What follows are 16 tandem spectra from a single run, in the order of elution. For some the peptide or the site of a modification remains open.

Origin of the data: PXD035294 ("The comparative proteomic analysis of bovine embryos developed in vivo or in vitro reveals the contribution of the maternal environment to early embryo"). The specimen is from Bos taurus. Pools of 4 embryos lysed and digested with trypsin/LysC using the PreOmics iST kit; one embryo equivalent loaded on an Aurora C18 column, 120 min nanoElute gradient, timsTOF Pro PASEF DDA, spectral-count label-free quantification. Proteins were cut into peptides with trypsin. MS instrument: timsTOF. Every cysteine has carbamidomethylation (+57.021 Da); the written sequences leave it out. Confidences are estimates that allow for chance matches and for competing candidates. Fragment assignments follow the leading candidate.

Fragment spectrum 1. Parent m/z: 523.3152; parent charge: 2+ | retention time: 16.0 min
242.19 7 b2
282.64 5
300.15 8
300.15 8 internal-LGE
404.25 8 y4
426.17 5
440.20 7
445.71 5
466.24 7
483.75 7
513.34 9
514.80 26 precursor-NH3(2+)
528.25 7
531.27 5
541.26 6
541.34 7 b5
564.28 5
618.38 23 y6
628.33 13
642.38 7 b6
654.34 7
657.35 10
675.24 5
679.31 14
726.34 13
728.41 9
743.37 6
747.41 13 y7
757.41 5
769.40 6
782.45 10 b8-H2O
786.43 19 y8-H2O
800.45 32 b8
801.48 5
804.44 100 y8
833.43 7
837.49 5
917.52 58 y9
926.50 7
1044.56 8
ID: KLGEITGTVK (confidence 99%)
Calculated mass: 1044.6179 Da; Stretches of unproven order: G7-T8, V9-K10

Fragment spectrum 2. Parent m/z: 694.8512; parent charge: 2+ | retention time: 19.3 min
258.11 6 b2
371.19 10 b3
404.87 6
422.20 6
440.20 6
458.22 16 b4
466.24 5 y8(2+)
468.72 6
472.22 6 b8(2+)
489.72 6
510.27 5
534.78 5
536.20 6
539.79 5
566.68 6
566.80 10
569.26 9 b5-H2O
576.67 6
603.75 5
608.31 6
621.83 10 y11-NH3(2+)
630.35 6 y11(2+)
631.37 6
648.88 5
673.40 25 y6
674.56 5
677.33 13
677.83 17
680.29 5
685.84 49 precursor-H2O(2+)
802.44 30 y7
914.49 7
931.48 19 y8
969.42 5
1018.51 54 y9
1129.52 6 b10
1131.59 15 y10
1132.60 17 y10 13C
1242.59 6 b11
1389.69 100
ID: EQLSEEAREGIK (confidence 99%)
Calculated mass: 1387.6943 Da; Taxon: Bos taurus; Stretches of unproven order: A7-R8, E9-G10

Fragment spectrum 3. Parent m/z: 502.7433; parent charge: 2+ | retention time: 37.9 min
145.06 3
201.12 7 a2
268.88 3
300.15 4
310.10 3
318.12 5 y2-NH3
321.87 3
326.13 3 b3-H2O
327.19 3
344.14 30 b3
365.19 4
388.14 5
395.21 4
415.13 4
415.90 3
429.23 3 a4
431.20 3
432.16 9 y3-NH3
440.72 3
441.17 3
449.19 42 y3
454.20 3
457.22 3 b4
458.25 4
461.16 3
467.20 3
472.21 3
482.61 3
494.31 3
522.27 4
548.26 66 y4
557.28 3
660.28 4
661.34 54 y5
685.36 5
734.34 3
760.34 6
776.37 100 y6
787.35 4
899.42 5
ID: DLDLVNCR (confidence 99%)
Calculated mass: 1003.4757 Da; Taxon: Bos taurus; Stretches of unproven order: D1-L2, N6-R8

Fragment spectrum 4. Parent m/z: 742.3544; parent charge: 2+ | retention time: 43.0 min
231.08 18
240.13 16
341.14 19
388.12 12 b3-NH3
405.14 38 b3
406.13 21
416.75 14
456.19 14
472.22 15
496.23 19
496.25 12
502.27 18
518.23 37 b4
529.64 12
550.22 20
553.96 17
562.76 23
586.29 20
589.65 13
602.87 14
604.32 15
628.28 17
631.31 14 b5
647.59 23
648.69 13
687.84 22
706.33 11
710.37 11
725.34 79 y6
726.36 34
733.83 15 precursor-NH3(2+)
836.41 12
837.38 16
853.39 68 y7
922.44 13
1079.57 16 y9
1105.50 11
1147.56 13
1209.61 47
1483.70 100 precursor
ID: M(ox)QELLQTQDFSK (confidence 90%)
Calculated mass: 1482.7024 Da; Taxon: Bos taurus; Stretches of unproven order: M1-E3, T7-K12

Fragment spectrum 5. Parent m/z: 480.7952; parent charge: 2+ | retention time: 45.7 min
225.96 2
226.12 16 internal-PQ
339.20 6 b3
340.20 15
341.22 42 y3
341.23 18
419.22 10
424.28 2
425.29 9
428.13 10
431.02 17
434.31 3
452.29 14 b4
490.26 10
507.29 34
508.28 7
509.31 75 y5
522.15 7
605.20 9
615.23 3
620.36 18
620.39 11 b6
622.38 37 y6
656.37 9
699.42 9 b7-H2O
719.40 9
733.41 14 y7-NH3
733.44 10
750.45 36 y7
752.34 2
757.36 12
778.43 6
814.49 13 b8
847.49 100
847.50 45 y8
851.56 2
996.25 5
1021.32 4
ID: LPQLPAPPK (confidence 99%)
Calculated mass: 959.5804 Da; Taxon: Bos taurus; Stretches of unproven order: P5-A6

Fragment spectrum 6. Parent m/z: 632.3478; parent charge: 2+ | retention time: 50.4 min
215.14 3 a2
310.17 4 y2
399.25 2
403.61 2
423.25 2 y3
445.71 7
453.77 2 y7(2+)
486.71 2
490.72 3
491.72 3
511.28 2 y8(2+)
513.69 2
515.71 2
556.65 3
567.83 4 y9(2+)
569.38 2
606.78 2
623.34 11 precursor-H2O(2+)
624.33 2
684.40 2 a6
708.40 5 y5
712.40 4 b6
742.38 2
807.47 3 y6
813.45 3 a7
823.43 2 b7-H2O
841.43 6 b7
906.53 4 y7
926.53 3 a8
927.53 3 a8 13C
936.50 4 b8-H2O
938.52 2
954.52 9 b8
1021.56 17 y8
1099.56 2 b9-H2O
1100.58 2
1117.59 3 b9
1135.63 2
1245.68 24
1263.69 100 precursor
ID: ELDVVREIYK (confidence 99%)
Calculated mass: 1262.6871 Da; Taxon: Bos taurus; Stretches of unproven order: none

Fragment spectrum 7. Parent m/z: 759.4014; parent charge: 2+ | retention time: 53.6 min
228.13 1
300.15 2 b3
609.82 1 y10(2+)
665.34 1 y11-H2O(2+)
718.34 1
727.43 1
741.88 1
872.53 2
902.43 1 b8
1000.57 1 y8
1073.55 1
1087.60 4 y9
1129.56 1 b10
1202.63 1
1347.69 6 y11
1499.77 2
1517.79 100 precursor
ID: GIEMSEVRLNLEK (confidence 90%)
Calculated mass: 1516.7919 Da; Taxon: Bos taurus; Stretches of unproven order: G1-I2, E6-R8, L9-N10, L11-K13

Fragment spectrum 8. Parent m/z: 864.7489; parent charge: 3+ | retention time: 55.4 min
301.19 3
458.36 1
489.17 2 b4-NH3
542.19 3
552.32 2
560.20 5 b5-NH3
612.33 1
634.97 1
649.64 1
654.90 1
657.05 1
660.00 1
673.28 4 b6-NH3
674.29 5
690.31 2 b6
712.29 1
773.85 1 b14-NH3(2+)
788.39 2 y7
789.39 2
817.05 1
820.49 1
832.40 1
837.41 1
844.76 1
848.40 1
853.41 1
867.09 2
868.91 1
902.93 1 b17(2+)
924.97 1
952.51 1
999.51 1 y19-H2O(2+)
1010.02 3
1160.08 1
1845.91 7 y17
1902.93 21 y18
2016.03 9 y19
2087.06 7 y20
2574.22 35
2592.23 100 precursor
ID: QM(ox)TEALGPSTIRDM(ox)AVAGPEMQVK (confidence 60%)

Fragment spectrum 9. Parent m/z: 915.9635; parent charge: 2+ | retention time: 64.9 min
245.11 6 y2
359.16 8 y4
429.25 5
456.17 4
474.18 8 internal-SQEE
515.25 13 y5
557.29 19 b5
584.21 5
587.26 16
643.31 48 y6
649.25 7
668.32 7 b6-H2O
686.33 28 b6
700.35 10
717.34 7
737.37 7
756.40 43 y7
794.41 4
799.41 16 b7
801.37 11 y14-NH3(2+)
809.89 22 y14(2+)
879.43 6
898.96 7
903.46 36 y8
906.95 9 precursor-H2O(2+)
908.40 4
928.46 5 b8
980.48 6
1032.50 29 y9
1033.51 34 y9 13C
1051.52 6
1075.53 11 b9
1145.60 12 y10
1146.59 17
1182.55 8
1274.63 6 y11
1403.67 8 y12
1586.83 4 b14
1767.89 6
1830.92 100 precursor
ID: LVSQEEIEFIQRGGPE (confidence 99%)
Calculated mass: 1829.9159 Da; Taxon: Bos taurus; Stretches of unproven order: L1-V2, S3-Q4, P15-E16

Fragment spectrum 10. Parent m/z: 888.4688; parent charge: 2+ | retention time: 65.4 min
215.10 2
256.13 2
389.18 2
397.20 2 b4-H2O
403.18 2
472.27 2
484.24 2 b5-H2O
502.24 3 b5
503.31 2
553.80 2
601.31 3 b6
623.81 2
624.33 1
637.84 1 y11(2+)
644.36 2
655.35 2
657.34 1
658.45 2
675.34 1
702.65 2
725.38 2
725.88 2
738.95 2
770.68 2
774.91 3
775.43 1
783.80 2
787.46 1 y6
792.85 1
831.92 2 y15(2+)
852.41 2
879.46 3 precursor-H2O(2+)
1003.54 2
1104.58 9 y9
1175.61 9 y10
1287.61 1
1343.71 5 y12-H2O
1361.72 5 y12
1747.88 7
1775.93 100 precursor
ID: LDVSSVATDTERLELK (confidence 90%)
Calculated mass: 1774.9313 Da; Taxon: Bos taurus; Stretches of unproven order: D2-S4, T8-T10, E11-K16

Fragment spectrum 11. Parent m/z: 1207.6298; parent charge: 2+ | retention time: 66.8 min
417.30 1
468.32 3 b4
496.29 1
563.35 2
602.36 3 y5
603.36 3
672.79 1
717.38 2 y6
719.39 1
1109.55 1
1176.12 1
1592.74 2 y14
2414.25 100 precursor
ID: ILLQGTPVAQM(ox)TEDAIDGERLK (confidence 60%)

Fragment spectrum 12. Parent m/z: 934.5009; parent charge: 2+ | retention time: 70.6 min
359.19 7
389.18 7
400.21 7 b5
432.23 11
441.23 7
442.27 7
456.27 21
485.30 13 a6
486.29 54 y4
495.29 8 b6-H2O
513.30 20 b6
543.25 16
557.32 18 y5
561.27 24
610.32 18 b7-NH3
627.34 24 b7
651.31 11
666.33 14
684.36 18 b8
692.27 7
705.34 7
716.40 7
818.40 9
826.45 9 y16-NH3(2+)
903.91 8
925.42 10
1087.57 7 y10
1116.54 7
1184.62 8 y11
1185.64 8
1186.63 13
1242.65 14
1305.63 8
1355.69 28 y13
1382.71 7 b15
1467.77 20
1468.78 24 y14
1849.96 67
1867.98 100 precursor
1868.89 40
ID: AAGSLLNGPPQFSAAPEIK (confidence 90%)
Calculated mass: 1866.9840 Da; Taxon: Bos taurus; Stretches of unproven order: A1-L5, P10-A14, P16-K19

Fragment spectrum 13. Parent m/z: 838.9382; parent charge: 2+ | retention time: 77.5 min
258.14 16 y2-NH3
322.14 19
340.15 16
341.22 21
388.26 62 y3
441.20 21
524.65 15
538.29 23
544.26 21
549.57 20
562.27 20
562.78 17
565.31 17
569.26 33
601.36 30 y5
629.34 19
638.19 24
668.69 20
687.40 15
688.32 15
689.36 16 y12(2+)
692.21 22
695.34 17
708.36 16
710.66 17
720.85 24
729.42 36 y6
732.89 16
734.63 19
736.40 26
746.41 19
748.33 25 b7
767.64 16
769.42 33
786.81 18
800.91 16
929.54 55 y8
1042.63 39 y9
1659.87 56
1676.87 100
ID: GELGM(ox)MLSLQNVIQK (confidence 55%); alternatively GELGMM(ox)LSLQNVIQK (confidence 35%)
Taxon: Bos taurus

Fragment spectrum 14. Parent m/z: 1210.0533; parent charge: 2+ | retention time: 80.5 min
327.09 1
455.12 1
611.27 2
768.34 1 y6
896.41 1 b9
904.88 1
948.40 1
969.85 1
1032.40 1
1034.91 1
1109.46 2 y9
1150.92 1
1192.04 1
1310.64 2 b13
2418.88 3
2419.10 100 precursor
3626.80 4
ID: HSTGIDIGDSLTIPDEFTEDEK (confidence 60%)

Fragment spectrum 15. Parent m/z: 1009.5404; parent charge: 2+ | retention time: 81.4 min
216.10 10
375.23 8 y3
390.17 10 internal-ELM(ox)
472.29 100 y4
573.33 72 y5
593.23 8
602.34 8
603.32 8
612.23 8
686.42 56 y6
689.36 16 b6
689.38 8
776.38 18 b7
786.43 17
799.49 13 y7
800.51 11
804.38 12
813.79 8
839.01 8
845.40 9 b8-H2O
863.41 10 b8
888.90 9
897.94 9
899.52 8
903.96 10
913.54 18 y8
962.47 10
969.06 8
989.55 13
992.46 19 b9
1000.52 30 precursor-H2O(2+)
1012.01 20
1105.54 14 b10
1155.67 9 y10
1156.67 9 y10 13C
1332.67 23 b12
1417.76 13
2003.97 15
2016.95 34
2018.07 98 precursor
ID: LVELM(ox)SSSELNILTPSLR (confidence 99%)
Calculated mass: 2017.0765 Da; Taxon: Bos taurus; Stretches of unproven order: L1-S6, S16-R18

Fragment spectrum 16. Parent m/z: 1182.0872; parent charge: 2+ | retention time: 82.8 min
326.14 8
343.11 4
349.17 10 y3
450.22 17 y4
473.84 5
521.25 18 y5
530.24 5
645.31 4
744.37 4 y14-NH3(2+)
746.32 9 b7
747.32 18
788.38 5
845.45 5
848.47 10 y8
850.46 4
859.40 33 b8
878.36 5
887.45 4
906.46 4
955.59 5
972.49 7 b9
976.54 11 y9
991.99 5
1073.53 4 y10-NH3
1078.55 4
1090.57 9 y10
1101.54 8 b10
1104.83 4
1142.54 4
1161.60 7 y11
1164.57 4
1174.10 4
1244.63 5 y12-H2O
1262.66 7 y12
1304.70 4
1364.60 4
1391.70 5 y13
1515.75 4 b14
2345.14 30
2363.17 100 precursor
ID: ALESSEELLETANQTLLATDSK (confidence 99%)
Calculated mass: 2362.1751 Da; Taxon: Bos taurus; Stretches of unproven order: A1-E7, T15-L17, D20-K22